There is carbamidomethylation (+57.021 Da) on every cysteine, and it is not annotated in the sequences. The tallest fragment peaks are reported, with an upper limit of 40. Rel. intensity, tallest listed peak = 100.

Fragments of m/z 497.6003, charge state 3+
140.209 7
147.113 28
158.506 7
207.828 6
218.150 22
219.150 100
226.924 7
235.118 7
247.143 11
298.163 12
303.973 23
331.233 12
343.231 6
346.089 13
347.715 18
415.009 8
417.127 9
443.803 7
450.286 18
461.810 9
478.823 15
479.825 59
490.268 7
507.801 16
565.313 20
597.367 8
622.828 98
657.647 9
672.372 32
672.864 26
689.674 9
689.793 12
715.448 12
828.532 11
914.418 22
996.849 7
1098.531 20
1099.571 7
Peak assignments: 147.113 [y1 +K] | 218.150 [y2 +A] | 331.233 [y3 +I] | 715.448 [y6 +IRD] | 828.532 [y7 +L] | 450.286 [y8^2+ +A] | 507.801 [y9^2+ +D] | 565.313 [y10^2+ +D] | 622.828 [y11^2+ +D] | 672.372 [y12^2+ +V] | 247.143 [b2 +FV] | 219.150 [a2] | 346.089 [DDD internal] | 417.127 [DDDA internal]
Putative peptide: FVDDDALIRDIAK [99%]
Modified residues: none | Formula: C66H107N17O22 | Mass error: +0.9 ppm | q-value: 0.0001 | Protein: Phosphorylase, glycogen, muscle b isoform X1 (pygmb, A0AC58FYK6) | Residues: 525-537 | Taxon: Danio rerio | Stretches of unproven order: I8-D10

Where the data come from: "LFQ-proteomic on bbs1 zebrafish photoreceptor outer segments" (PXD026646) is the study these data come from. Sampled organism(s): Danio rerio. The sample: material: photoreceptor outer segments (retina); genotype: bbs1 knockout; time: adult, 5 months; extract: sucrose gradient enriched outer segments. The peptides result from digestion with trypsin. The measurements used Q Exactive HF as the mass spectrometer and HCD for fragmentation.